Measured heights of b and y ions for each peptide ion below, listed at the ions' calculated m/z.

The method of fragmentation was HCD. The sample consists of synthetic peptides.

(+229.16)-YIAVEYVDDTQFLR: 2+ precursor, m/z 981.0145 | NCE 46
175.1190	500	y1
288.2030	130	y2
393.2336	999	b1
435.2714	40	y3
506.3176	490	b2
563.3300	50	y4
577.3547	559	b3
664.3777	330	y5
676.4232	250	b4
779.4046	140	y6
805.4657	380	b5
894.4316	20	y7
968.5291	70	b6
1067.5974	10	b7
1156.5634	20	y9

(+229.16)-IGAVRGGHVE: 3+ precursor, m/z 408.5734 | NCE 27
148.0604	50	y1
247.1288	50	y2
420.7663	40	b7^2
471.3128	20	b3
489.2957	999	b8^2
538.8300	50	b9^2

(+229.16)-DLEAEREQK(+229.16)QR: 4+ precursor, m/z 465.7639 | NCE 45
175.1190	769	y1
303.1775	70	y2
330.7213	30	y3^2
345.1971	999	b1
358.5508	40	y6^3
394.7506	90	y4^2
425.2440	90	y8^3
458.2812	589	b2
459.2719	210	y5^2
505.9529	90	y10^3
519.9594	20	b9^3
536.7772	20	b7^2
562.6456	90	b10^3
587.3238	529	b3
600.8065	50	b8^2
658.3609	120	b4
701.8837	30	y9^2
787.4035	70	b5

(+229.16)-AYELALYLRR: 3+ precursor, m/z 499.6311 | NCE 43
166.1137	10	y2^2
175.1190	689	y1
222.6557	30	y3^2
301.2073	270	b1
304.1874	60	y4^2
331.2201	30	y2
360.7294	70	y5^2
396.2480	60	y6^2
444.3041	60	y3
452.7900	110	y7^2
464.2707	450	b2
517.3113	20	y8^2
593.3132	999	b3
598.8430	70	y9^2
607.3674	90	y4
661.8871	30	b9^2
706.3973	380	b4
720.4515	40	y5
777.4344	240	b5
791.4886	40	y6
890.5185	50	b6
904.5727	20	y7
1053.5818	10	b7

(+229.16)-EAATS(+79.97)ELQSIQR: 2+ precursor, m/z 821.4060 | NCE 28
175.1190	679	y1
303.1775	410	y2
359.2128	959	b1
416.2616	310	y3
430.2499	549	b2
501.2870	519	b3
503.2936	899	y4
602.3347	280	b4
631.3522	549	y5
744.4363	709	y6
873.4789	999	y7
898.3757	130	b6
1011.4597	260	b7
1040.4772	140	y8
1139.5183	210	b8
1283.5991	180	y11
1467.6930	110	b11

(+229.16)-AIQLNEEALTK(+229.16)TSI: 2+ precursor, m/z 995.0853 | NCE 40
301.2073	999	b1
414.2914	609	b2
542.3500	799	b3
655.4340	260	b4
677.4395	200	y4
769.4769	210	b5
778.4872	270	y5
835.4981	60	b11^2
886.0219	40	b12^2
891.5712	150	y6
898.5195	240	b6
929.5380	30	b13^2
962.6083	140	y7
1027.5621	360	b7
1091.6510	90	y8
1098.5992	280	b8
1211.6833	140	b9
1220.6936	70	y9
1312.7310	60	b10
1334.7365	90	y10
1447.8206	50	y11
1575.8792	20	y12

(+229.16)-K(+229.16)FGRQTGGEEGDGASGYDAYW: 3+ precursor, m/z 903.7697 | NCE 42
205.0972	559	y1
294.2177	50	b1^2
367.7519	30	b2^2
368.1605	200	y2
474.3132	110	b4^2
587.4281	260	b1
588.8663	30	b6^2
617.3770	50	b7^2
645.8878	50	b8^2
710.4091	330	b9^2
734.4965	70	b2
774.9304	330	b10^2
791.5180	40	b3
803.4411	110	b11^2
860.9546	999	b12^2
889.4653	609	b13^2
924.9839	160	b14^2
947.6191	40	b4
968.4999	80	b15^2
997.0106	100	b16^2
1136.0558	120	b18^2

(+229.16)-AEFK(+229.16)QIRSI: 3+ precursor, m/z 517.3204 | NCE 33
132.1019	70	y1
219.1339	190	y2
301.2073	80	b1
375.2350	50	y3
430.2499	290	b2
467.7917	569	b4^2
488.3191	60	y4
531.8210	999	b5^2
560.8557	390	y7^2
577.3184	50	b3
588.3631	460	b6^2
616.3777	70	y5
625.3770	190	y8^2

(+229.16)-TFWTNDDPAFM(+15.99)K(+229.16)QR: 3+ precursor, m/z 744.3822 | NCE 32
175.1190	77	y1
330.7213	19	y3^2
331.2179	115	b1
478.2863	135	b2
561.8182	999	y7^2
619.3317	96	y8^2
664.3656	115	b3
765.4133	58	b4
879.4562	19	b5
950.9643	19	y13^2
994.4832	135	b6
1109.5101	596	b7

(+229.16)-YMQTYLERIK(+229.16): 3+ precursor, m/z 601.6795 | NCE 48
323.2341	110	y3^2
376.2757	999	y1
387.7554	20	y4^2
393.2336	669	b1
444.2974	60	y5^2
489.3598	380	y2
524.2740	490	b2
525.8291	20	y6^2
576.3529	20	y7^2
645.4609	30	y3
652.3326	430	b3
657.8394	30	b8^2
705.9025	30	y9^2
753.3802	270	b4
774.5035	20	y4
887.5876	20	y5
916.4436	80	b5
1029.5277	20	b6
1050.6509	20	y6
1151.6986	20	y7
1158.5703	20	b7
1279.7572	10	y8

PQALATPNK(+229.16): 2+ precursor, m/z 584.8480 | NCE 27
226.1186	375	b2
297.1557	425	b3
376.2757	62	y1
410.2398	225	b4
481.2769	175	b5
490.3187	25	y2
536.3217	37	y8^2
582.3246	212	b6
587.3714	999	y3
688.4191	437	y4
759.4562	387	y5
872.5403	137	y6
943.5774	250	y7

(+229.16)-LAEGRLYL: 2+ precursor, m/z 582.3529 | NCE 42
132.1019	130	y1
295.1652	428	y2
311.1896	39	y5^2
343.2543	726	b1
378.7319	999	b5^2
414.2914	753	b2
435.2740	78	b6^2
516.8056	78	b7^2
543.3340	779	b3
564.3504	52	y4
600.3555	376	b4
621.3719	623	y5
750.4145	91	y6
821.4516	402	y7